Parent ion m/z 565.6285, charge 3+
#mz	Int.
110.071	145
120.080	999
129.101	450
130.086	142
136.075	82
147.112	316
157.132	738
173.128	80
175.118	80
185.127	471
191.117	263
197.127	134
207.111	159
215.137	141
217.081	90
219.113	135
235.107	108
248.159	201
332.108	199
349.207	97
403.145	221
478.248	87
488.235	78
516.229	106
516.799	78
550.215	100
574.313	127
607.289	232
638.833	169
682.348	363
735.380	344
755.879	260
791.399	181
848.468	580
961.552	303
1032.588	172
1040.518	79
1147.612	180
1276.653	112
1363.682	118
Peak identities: y1+ 147.112 | y2+ 248.159 | y3+ 349.207 | y4+ 478.248 | y5+ 607.289 | y6+ 735.380 | y7+ 848.468 | y8+ 961.552 | y9+ 1032.588 | y9++ 516.799 | y10+ 1147.612 | y10++ 574.313 | y11+ 1276.653 | y11++ 638.833 | y12+ 1363.682 | y12++ 682.348 | y13++ 755.879 | y14++ 791.399 | b2+ 185.127 | y1-H2O+ 129.101 | y1-NH3+ 130.086 | a2+ 157.132 | internal-AF-CO 191.117 | internal-FS-CO 207.111 | internal-SE 217.081 | internal-AF 219.113 | internal-FS 235.107 | internal-SED 332.108 | internal-SEDA 403.145 | internal-KEET 488.235 | Imm-F 120.080
Peptide call: IAFSEDAIIKEETTK
Confidence: 99%
Elemental formula: C75H123N17O27
Calculated mass: 1693.8774 Da
Cleavages seen: 14 of 14
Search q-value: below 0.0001
Measured neutral mass: 1693.864 Da
Residues whose order the peaks leave open: none

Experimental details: Enzyme used for proteolysis: trypsin. Which instrument and fragmentation? Orbitrap Exploris 480 and HCD.